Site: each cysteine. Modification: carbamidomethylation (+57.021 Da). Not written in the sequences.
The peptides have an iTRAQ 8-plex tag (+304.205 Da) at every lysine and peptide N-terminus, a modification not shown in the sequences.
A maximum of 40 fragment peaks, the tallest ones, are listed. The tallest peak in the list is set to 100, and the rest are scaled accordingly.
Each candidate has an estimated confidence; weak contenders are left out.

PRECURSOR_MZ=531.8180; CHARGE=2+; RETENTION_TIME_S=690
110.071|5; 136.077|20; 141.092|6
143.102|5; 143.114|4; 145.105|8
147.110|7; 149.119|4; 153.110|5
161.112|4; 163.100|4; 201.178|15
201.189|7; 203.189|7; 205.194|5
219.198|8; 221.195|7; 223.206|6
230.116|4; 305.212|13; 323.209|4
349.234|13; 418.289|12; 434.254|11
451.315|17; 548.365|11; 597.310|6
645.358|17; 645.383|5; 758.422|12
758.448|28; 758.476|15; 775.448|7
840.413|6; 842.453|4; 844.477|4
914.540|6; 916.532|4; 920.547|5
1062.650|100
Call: LGATAGLR - 90%
Modified residues: only the fixed ones; Molecular formula: C39[13C]7H83N14[15N]O13; Calculated mass: 1061.6500 Da; Precursor error: -26.8 ppm; Bonds covered: 2 of 7; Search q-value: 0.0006
Fragment annotation: y7 at 645.358, b1 at 418.289, b6 at 775.448, cleaved tag at 305.212

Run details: Source organism: Arachis hypogaea. Experimental condition: run type: fraction series; material: shell; extract: high-pH reversed-phase peptide fraction; itraq channels: mixed treatment conditions. Digestion: trypsin. Source instrument: TripleTOF 5600.